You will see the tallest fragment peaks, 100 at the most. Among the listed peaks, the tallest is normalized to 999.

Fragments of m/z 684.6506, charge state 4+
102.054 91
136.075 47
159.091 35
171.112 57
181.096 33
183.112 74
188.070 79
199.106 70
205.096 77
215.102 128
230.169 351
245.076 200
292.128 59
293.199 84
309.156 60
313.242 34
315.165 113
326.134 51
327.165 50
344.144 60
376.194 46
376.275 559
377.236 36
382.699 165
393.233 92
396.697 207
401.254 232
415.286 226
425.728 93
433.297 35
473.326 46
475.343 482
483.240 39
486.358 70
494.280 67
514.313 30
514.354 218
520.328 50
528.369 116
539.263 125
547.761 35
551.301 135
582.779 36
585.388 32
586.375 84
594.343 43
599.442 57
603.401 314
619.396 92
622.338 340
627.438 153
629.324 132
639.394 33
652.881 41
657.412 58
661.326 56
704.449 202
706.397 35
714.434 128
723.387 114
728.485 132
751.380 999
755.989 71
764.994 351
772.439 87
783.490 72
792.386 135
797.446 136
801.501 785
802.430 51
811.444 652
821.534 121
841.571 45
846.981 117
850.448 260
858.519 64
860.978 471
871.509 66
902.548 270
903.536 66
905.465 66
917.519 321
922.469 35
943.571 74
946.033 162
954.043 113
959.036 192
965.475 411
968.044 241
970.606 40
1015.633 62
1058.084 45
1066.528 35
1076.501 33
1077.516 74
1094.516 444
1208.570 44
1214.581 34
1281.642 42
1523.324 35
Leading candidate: [+229.1629]-YTGAEVDELGK[+229.1629]VLTPTQVK[+229.1629]
Conf.: 0.99
Not ruled out: none close
Elemental formula: C115[13C]12H210N25[15N]3O37 | Cleavages seen: 17 of 18 | Protein's organism: Felis catus | Neutral mass: 2734.573 Da
Peak assignments: y1 +K[+229.1629] at 376.275; y2 +V at 475.343; y3 +Q at 603.401; y4 +T at 704.449; y5 +P at 801.501; y5 2+ at 401.254; y6 +T at 902.548; y7 +L at 1015.633; y10 2+ +GK[+229.1629]V at 764.994; y11 2+ +L at 821.534; y13 2+ +DE at 943.571; b1 +[+229.1629]-Y at 393.233; b2 +T at 494.280; b3 +G at 551.301; b4 +A at 622.338; b5 +E at 751.380; b6 +V at 850.448; b7 +D at 965.475; b8 +E at 1094.516; b11 2+ +LGK[+229.1629] at 811.444; b12 2+ +V at 860.978; b13 2+ +L at 917.519; b14 2+ +T at 968.044; y3-H2O at 585.388; y3-NH3 at 586.375; y5-H2O at 783.490; y10-H2O 2+ at 755.989; b8-H2O at 1076.501; b11-H2O 2+ at 802.430; b14-H2O 2+ at 959.036; b16-H2O 2+ at 1058.084; a4 at 594.343; a5 at 723.387; a8 at 1066.528; internal LG at 171.112; internal TP-H2O at 181.096; internal TP at 199.106; internal VD at 215.102; internal DE at 245.076; internal PTQ-H2O at 309.156; internal EVD-H2O at 326.134; internal PTQ at 327.165; internal EVD at 344.144; internal GK[+229.1629] at 415.286; internal GK[+229.1629]V at 514.354; internal LGK[+229.1629] at 528.369; internal LGK[+229.1629]V at 627.438; internal ELGK[+229.1629] at 657.412; immonium E at 102.054; immonium Y at 136.075; tag ion at 230.169

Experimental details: The biological source of the sample is Felis catus. Experimental condition: material: kidney cortex. Proteins were digested with trypsin. MS instrument: Orbitrap Fusion Lumos.